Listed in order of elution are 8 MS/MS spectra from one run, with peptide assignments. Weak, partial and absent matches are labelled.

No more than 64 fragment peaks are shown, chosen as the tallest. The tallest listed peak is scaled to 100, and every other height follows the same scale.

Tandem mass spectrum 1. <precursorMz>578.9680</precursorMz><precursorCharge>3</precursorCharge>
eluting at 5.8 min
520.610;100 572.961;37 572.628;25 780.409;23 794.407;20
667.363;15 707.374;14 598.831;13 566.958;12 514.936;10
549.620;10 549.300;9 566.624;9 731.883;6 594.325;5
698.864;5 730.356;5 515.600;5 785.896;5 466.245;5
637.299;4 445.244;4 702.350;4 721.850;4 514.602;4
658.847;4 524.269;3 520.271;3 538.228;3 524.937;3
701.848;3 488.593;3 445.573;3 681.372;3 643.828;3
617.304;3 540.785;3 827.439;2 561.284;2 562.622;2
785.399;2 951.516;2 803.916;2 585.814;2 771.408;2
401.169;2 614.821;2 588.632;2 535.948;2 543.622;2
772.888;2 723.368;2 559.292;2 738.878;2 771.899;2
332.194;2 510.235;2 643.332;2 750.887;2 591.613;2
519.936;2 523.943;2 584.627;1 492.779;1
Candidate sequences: {"FTLSCAAGRPALVEQTA": "40%"}
Peaks accounted for:
y9²⁺: 492.78
y13²⁺: 643.83
y16²⁺: 794.41
b15²⁺: 772.89
y6-NH3: 643.33
y16-H2O²⁺: 785.40
y16-NH3²⁺: 785.90
b12-H2O²⁺: 585.81
parent-H2O³⁺: 572.96
Likely interfering peptide: SSPEHVNRPINGNGKQ (3+, m/z 578.63): y3 332.19, b4 401.17, b5 538.23, y6 617.30, y8 827.44

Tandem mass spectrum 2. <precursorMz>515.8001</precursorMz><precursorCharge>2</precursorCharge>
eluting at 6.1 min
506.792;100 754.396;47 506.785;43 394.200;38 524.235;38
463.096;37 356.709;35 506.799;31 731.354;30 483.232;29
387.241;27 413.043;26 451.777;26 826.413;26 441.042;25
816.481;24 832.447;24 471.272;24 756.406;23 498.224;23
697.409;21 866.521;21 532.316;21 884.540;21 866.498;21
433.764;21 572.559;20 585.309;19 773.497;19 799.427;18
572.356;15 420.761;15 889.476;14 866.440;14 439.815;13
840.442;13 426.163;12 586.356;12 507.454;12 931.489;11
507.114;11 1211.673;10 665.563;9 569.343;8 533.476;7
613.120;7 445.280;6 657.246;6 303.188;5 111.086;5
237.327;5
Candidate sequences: not identified

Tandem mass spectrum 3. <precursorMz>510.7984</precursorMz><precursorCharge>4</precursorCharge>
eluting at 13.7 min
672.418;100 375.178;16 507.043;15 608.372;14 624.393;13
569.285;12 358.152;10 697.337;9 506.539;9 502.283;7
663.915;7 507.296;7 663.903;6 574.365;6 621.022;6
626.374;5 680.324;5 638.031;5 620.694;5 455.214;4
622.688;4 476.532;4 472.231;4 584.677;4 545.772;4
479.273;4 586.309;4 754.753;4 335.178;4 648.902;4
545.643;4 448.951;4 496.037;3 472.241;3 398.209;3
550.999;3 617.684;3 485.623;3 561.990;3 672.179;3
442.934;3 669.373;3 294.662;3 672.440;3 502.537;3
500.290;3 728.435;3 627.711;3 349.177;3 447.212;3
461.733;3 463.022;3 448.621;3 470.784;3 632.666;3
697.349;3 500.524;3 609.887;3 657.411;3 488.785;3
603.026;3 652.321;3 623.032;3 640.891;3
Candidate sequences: unassigned

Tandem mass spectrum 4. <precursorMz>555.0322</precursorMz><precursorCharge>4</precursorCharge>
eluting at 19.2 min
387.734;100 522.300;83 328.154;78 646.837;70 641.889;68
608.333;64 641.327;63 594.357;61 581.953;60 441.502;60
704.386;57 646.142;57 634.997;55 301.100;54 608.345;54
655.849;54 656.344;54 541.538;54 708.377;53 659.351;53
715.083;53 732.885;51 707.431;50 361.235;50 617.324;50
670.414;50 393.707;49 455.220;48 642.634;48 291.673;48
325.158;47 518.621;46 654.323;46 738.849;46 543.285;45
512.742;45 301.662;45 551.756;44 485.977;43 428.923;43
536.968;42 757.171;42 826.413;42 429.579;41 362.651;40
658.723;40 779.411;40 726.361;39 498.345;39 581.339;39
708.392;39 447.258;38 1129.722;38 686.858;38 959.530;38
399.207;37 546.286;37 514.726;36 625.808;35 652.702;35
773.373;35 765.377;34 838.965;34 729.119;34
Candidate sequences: unidentified

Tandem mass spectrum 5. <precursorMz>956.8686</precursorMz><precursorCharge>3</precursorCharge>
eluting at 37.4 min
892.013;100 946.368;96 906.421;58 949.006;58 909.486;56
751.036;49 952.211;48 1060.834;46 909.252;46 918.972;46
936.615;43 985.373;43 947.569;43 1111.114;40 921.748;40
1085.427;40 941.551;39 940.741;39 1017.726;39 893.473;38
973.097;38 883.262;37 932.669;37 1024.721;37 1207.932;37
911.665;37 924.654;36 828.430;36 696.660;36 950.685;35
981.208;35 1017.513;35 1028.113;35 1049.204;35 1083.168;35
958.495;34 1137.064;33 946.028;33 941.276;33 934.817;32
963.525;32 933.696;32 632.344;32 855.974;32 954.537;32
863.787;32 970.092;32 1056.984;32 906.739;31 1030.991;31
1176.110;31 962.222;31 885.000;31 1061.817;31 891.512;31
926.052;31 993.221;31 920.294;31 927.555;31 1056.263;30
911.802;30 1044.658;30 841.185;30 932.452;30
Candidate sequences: unidentified

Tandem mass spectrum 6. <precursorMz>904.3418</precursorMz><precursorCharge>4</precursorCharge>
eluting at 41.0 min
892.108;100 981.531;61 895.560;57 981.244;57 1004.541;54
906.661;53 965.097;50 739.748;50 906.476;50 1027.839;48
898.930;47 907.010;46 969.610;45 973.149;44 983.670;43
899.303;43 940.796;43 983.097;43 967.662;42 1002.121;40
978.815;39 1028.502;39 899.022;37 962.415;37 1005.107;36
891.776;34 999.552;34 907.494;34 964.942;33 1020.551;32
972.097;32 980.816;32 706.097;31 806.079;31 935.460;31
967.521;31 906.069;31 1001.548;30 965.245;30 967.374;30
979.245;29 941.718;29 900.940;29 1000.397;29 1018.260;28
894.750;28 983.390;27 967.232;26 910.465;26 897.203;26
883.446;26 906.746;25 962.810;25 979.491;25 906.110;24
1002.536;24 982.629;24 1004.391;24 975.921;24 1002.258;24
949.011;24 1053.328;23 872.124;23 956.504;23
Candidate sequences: unassigned

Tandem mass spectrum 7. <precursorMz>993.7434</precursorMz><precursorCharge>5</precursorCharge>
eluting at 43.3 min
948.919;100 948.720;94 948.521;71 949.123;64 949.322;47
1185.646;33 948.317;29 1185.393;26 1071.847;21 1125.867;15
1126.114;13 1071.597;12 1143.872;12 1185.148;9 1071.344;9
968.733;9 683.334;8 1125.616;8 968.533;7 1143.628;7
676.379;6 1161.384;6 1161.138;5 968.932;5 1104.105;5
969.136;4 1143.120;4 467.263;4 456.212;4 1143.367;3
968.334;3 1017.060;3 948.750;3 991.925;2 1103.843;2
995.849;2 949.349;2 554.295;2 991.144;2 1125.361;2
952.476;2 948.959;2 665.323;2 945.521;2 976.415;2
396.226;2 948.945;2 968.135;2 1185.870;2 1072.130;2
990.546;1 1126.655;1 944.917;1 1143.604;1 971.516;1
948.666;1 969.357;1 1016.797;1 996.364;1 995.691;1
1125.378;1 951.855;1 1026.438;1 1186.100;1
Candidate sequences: no confident match

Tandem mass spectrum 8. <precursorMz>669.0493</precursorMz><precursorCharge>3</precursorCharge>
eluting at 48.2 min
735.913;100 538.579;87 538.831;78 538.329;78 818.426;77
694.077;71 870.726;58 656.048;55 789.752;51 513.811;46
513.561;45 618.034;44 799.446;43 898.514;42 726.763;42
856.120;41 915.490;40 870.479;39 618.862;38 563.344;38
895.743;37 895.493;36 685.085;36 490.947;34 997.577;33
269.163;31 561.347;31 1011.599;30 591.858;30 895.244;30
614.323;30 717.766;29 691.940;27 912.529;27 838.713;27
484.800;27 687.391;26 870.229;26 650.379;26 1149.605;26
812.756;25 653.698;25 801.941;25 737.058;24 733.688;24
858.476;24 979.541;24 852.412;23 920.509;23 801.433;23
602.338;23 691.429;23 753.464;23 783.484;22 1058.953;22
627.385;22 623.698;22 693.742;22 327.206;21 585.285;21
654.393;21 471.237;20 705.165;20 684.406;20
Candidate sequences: unknown

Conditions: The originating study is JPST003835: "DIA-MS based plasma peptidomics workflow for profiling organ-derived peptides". Sample origin: Mus musculus. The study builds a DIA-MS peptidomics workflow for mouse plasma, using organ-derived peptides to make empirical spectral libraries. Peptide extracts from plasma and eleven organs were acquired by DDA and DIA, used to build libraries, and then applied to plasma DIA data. Experimental condition: material: liver; extract: endogenous peptide extract. Enzyme: none (no digestion step). Mass spectrometer: timsTOF HT.